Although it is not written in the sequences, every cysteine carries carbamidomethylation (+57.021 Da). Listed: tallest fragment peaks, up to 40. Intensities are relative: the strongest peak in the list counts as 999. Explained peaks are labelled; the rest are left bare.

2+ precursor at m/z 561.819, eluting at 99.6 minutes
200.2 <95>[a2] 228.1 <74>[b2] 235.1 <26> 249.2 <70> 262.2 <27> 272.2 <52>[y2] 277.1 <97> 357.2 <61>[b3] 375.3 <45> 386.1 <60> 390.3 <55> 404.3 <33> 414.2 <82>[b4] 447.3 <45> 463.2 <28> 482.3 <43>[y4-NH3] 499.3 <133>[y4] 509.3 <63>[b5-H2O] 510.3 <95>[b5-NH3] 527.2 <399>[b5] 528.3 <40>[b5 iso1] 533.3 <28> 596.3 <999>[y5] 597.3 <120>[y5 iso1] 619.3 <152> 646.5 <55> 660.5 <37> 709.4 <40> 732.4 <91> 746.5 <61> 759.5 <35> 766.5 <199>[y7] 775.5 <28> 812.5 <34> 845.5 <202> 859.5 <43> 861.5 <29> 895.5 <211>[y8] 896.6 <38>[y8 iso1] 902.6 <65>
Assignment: NIEGIPINPR
Assignment confidence: very high
Runners-up: none
Modifications: none
Calculated mass: 1121.6193 Da
Backbone bonds with an ion: 6 of 9
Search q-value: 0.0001
Protein: Vacuolar proton pump subunit B (CGC20_12865, A0A3Q8IE37)
Location: 141-150
Species: Leishmania donovani
Neutral mass: 1121.623 Da
Order taken from the database: N1-I2, I7-N8, P9-R10

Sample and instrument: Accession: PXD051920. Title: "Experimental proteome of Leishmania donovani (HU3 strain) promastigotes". Sampled organism(s): Leishmania donovani. Conditions of this sample: strain: HU3; material: promastigote cells; time: mid-logarithmic growth phase; medium: RPMI with 10% fetal bovine serum and hemin. For digestion, trypsin was used. Run on LTQ Orbitrap Velos. Fragments were measured at unit resolution, so match them within 0.5 m/z.